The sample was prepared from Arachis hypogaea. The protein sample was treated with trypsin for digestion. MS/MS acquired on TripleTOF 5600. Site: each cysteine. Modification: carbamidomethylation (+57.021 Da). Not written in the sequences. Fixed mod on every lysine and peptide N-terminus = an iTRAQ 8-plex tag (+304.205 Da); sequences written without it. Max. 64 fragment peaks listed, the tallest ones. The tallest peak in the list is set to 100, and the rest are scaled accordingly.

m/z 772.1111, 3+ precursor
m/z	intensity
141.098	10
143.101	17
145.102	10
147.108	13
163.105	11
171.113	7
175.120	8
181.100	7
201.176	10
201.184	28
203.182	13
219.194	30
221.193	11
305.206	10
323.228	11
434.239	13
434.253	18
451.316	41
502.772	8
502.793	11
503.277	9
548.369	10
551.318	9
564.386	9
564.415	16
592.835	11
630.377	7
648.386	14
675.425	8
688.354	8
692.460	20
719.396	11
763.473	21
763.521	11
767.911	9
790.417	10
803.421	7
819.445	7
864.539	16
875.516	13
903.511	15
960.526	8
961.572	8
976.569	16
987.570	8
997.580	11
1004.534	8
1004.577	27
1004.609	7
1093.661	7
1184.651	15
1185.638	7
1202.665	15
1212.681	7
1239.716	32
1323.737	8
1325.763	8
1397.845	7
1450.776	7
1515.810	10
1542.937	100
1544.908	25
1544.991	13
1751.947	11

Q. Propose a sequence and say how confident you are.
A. REEALTPTFTTAQLK, probability 99%

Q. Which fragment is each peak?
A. 451.316 -> y1, 692.460 -> y3, 864.539 -> y5, 719.396 -> b3, 903.511 -> b5, 1004.577 -> b6, 502.793 -> b6++, 551.318 -> b7++, 1202.665 -> b8, 1450.776 -> b10, 675.425 -> y3-NH3, 1184.651 -> b8-H2O, 1185.638 -> b8-NH3, 592.835 -> b8-H2O++, 767.911 -> b11-NH3++, 803.421 -> b12-NH3++, 875.516 -> a5, 976.569 -> a6

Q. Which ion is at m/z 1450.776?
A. m/z: 1450.776 | Ion: b10 | Description: the first 10 residues (REEALTPTFT), charge 1+

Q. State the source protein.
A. DNA replication licensing factor MCM6 (Ahy_A04g020726, A0A445DIN1), residues 591 to 605 (shared; other genes: 1).

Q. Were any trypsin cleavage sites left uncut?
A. 1 missed, following R1.

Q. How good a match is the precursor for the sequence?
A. Since the calculated m/z is 772.1124, the error works out to -1.7 ppm.